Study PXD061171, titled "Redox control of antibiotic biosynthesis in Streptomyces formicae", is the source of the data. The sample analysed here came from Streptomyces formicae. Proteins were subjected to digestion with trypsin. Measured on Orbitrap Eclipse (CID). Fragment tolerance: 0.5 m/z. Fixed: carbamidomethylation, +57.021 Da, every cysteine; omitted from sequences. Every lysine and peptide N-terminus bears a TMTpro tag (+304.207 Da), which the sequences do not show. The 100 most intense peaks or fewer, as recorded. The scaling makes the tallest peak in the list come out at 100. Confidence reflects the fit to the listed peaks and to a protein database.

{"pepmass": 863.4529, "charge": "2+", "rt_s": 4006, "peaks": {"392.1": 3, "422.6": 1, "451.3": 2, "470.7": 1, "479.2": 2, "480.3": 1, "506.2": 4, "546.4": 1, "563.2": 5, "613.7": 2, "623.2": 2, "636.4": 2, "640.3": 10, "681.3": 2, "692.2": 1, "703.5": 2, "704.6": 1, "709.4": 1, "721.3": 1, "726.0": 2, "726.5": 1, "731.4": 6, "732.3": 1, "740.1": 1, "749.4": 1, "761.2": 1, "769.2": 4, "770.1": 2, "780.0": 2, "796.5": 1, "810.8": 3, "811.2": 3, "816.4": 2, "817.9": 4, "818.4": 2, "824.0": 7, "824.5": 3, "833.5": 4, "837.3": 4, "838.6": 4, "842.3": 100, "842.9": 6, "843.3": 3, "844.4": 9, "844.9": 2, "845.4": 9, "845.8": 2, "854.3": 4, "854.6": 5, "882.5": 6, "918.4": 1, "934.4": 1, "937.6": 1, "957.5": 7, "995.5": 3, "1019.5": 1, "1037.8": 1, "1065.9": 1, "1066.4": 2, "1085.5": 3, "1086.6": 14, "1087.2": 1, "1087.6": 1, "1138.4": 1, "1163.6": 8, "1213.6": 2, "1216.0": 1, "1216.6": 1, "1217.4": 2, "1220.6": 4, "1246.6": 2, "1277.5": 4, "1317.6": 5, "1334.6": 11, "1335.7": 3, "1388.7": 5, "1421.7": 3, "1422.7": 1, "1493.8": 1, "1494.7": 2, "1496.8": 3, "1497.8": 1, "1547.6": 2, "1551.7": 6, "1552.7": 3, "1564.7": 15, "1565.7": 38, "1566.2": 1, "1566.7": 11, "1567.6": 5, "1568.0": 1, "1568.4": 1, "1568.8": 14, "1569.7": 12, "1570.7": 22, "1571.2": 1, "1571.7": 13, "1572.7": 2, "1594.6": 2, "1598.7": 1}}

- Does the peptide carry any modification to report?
  No.

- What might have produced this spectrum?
  SGGGPALLECAAYR
Match probability: 99%
Alternative assignments: -

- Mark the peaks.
  1086.6: b9; 1334.6: y13; 640.3: y5; 844.4: b7; 1163.6: y10; 957.5: b8; 731.4: b6; 1551.7: b13; 1388.7: b12; 563.2: b4; 506.2: b3; 769.2: y6; 1220.6: y11; 1277.5: y12; 1552.7: b13 iso1; 995.5: y8; 1335.7: y13 iso1; 1246.6: b10; 770.1: y6 iso1; 732.3: b6 iso1